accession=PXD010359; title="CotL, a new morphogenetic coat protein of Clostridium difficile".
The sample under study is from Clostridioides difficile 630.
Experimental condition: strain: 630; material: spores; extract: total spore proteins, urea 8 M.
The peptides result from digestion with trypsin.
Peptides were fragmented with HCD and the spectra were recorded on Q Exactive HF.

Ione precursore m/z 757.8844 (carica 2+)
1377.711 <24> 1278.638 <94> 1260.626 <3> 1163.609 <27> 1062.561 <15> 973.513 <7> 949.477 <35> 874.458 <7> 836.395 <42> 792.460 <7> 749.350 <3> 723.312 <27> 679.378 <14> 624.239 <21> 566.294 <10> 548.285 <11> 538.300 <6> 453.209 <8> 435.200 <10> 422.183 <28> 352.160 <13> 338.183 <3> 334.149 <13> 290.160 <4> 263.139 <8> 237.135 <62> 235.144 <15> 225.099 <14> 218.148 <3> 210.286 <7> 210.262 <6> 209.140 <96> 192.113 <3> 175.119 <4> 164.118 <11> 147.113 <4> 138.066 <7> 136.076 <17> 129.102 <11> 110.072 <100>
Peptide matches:
1. HVDTLLLVSDC[+57.0215]SR (confidence 99%)
PTMs: carbamidomethylation on C11
Mass error: -1.1 ppm
Explained intensity: 84%
Cleavages seen: 10 of 12
Peaks accounted for:
110.072  H immonium
175.119  y1
209.140  a2
237.135  b2
334.149  b3-H2O
352.160  b3
422.183  y3
435.200  b4-H2O
453.209  b4
538.300  a5
548.285  b5-H2O
566.294  b5
624.239  y5
679.378  b6
723.312  y6
792.460  b7
836.395  y7
949.477  y8
1062.561  y9
1163.609  y10
1260.626  y11-H2O
1278.638  y11
1377.711  y12